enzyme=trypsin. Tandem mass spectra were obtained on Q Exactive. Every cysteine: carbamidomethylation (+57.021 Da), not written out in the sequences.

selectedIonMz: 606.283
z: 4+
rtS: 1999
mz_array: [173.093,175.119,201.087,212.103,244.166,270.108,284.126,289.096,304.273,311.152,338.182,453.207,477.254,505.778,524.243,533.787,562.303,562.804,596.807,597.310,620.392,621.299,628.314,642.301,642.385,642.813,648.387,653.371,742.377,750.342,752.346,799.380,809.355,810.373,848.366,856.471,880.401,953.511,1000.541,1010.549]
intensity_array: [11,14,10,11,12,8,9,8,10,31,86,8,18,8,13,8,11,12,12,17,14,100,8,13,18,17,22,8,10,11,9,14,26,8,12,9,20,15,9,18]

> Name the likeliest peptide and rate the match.
1. KVEHFTPNIGCVCAGMPADYR	99%

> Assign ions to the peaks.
[(175.119, "y1"), (212.103, "int. PN"), (284.126, "int. PAD"), (289.096, "int. CAG"), (311.152, "y5++"), (338.182, "y2"), (453.207, "y3"), (477.254, "b8++"), (524.243, "y4"), (533.787, "b9++"), (562.303, "b10++"), (562.804, "b10++ isotope"), (621.299, "y5"), (742.377, "b6"), (752.346, "y6"), (809.355, "y7"), (880.401, "y8")]

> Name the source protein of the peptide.
Proteasome subunit alpha type-2 (TGGT1_287210, A0A125YFE8), residues 65 to 85.

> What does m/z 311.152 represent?
The peak at m/z 311.152 is assigned to y5++, which represents the last 5 residues (PADYR), charge 2+.